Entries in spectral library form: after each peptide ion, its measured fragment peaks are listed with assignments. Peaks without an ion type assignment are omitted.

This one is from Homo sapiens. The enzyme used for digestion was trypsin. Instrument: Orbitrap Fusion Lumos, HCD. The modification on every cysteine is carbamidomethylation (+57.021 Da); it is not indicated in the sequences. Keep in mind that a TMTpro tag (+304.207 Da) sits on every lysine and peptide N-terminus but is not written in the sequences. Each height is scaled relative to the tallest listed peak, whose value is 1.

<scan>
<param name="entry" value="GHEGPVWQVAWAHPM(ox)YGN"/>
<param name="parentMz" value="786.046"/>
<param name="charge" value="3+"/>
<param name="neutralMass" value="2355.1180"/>
<x>110.071 159.092 235.119 245.095 250.151 314.672 315.145 334.178 343.183 362.236 391.710 395.182 432.239 441.244 466.219 471.300 499.295 533.235 534.284 580.207 597.233 598.312 600.342 628.337 647.847 670.294 683.365 685.359 734.292 805.329 811.924 853.484 881.479 927.409 991.408 998.446 1062.444 1067.559 1097.515 1161.513 1272.544 1289.571 1411.655 1475.652</x>
<ab>0.24 0.23 0.08 0.25 0.13 0.17 0.12 0.07 0.98 0.10 0.60 0.07 0.07 1.00 0.13 0.10 0.35 0.33 0.36 0.10 0.54 0.91 0.07 0.40 0.24 0.10 0.29 0.53 0.10 0.09 0.11 0.15 0.30 0.07 0.15 0.21 0.25 0.09 0.17 0.17 0.08 0.07 0.09 0.07</ab>
<label>"immonium H" "immonium W" "HP internal" "PM(ox) internal" "b2²⁺" "b3²⁺" "WQ internal" "b4-H2O²⁺" "b4²⁺" "b1" "b5²⁺" "WAH internal" "b6-H2O²⁺" "b6²⁺" "AWAH internal" "a2" "b2" "y5-CH4SO" "b7²⁺" "y5-NH3" "y5" "b8²⁺" "a3" "b3" "b9²⁺" "y6-CH4SO" "b10²⁺" "b4" "y6" "y7" "b12²⁺" "a6" "b6" "y8-CH4SO" "y8" "y9-CH4SO" "y9" "b7" "y10-CH4SO" "y10" "y11-NH3" "y11" "y12-CH4SO" "y12"</label>
</scan>
Confidence: confident

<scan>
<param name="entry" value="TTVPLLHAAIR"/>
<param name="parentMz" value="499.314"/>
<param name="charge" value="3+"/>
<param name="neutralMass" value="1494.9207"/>
<x>110.071 175.119 183.149 209.103 211.144 251.150 271.177 280.141 284.172 322.188 340.714 359.240 393.225 397.256 406.263 430.277 445.782 479.315 489.300 507.310 550.309 567.336 578.384 588.368 603.361 606.379 680.420 703.431 788.520 793.504 816.515 890.556 929.599 1090.671</x>
<ab>0.24 0.17 0.19 0.08 0.13 0.05 0.04 0.05 0.39 0.04 0.09 0.14 0.06 0.04 0.15 0.48 0.15 0.05 0.21 0.65 0.06 0.73 0.17 0.15 0.04 1.00 0.46 0.03 0.07 0.20 0.27 0.56 0.09 0.04</ab>
<label>"immonium H" "y1" "PL-CO internal" "HA internal" "PL internal" "LH internal" "y2-NH3" "HAA internal" "y5²⁺" "LHA internal" "y6²⁺" "y3" "LHAA internal" "y7²⁺" "b1" "y4" "y8²⁺" "a2" "b2-H2O" "b2" "y5-NH3" "y5" "a3" "b3-H2O" "PLLHAA internal" "b3" "y6" "b4" "a5" "y7" "b5" "y8" "b6" "y10"</label>
</scan>
Confidence: confident

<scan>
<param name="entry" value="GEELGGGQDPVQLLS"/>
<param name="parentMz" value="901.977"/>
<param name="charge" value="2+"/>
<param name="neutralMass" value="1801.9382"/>
<x>169.134 197.128 199.180 213.087 214.155 227.175 228.134 242.150 244.093 301.114 312.155 325.187 355.234 358.136 438.271 440.214 442.266 491.279 620.322 705.413 715.396 733.406 790.427 847.449 904.470 1004.533 1032.528 1129.543 1130.532 1147.554 1244.609 1315.681 1343.675 1471.734</x>
<ab>0.15 0.10 0.03 0.02 0.11 0.02 0.01 0.04 0.02 0.03 0.04 0.31 0.03 0.03 0.07 0.05 0.02 0.05 0.15 0.02 0.02 0.21 0.15 0.11 0.10 0.03 0.24 0.06 0.04 1.00 0.02 0.05 0.16 0.04</ab>
<label>"PV-CO internal" "PV internal" "LL-CO internal" "DP internal" "QL-CO internal" "LL internal" "VQ internal" "QL internal" "QD internal" "GQD internal" "DPV internal" "PVQ internal" "QLL internal" "GGQD internal" "PVQL internal" "QDPV internal" "y4-H2O" "b2" "b3" "a4" "b4-H2O" "b4" "b5" "b6" "b7" "a8" "b8" "b9-H2O" "b9-NH3" "b9" "b10" "a11" "b11" "b12"</label>
</scan>
Confidence: confident

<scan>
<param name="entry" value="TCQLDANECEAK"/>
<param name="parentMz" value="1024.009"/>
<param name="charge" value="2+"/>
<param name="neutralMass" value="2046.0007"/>
<x>305.214 406.262 451.320 522.357 566.293 651.400 694.352 807.436 811.430 922.462 940.472 993.498 1015.002 1015.496 1054.515 1107.542 1125.552 1236.584 1240.579 1353.663 1525.656 1596.694 1641.748</x>
<ab>0.28 0.36 0.60 0.42 0.18 0.20 0.42 0.30 0.34 1.00 0.26 0.35 0.28 0.48 0.38 0.34 0.75 0.35 0.43 0.25 0.30 0.24 0.20</ab>
<label>"intact tag" "b1" "y1" "y2" "b2" "y3" "b3" "b4" "y4" "b5" "y5" "b6" "prec-H2O²⁺" "prec-NH3²⁺" "y6" "b7" "y7" "b8" "y8" "y9" "b10" "b11" "y11"</label>
</scan>
Confidence: confident